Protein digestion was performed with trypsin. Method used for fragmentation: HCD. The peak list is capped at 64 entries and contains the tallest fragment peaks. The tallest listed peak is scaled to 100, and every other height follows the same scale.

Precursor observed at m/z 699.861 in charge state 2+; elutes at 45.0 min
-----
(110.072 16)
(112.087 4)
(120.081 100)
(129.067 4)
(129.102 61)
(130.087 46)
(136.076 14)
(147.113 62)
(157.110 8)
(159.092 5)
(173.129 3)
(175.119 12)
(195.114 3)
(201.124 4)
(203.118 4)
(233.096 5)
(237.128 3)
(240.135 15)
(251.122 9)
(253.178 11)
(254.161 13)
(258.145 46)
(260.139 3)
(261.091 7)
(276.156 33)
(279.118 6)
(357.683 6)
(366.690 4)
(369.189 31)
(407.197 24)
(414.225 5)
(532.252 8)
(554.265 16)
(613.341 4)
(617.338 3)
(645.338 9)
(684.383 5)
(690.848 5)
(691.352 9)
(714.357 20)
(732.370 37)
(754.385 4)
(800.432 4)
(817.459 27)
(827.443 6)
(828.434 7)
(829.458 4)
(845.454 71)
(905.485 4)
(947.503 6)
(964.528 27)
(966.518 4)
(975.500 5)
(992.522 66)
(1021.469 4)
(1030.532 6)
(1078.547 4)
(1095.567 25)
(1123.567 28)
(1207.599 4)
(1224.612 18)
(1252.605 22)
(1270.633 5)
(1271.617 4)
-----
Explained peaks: y1 +K = 147.113, y2 +E = 276.156, y3 +M = 407.197, y4 +F = 554.265, y6 +SI = 754.385, y8 +YI = 1030.532, b2 +RP = 254.161, b3 +D = 369.189, b4 +Y = 532.252, b5 +I = 645.338, b6 +S = 732.370, b6^2 = 366.690, b7 +I = 845.454, b8 +F = 992.522, b9 +M = 1123.567, b10 +E = 1252.605, y1-18 = 129.102, y1-17 = 130.087, y2-18 = 258.145, b6-18 = 714.357, b6-18^2 = 357.683, b7-18 = 827.443, b7-17 = 828.434, b7-18^2 = 414.225, b8-17 = 975.500, a5 = 617.338, a7 = 817.459, a8 = 964.528, a9 = 1095.567, a10 = 1224.612, precursor-18^2 = 690.848, precursor-17^2 = 691.352, IS-28 internal = 173.129, IS internal = 201.124, ME-28 internal = 233.096, FM-28 internal = 251.122, ME internal = 261.091, FM internal = 279.118, imm(R-17) = 112.087, imm(F) = 120.081, imm(Y) = 136.076
Ranking:
- RPDYISIFMEK (99%)
Chemical formula: C64H99N15O18S | Calculated monoisotopic mass: 1397.7013 Da | Matched intensity: 87% | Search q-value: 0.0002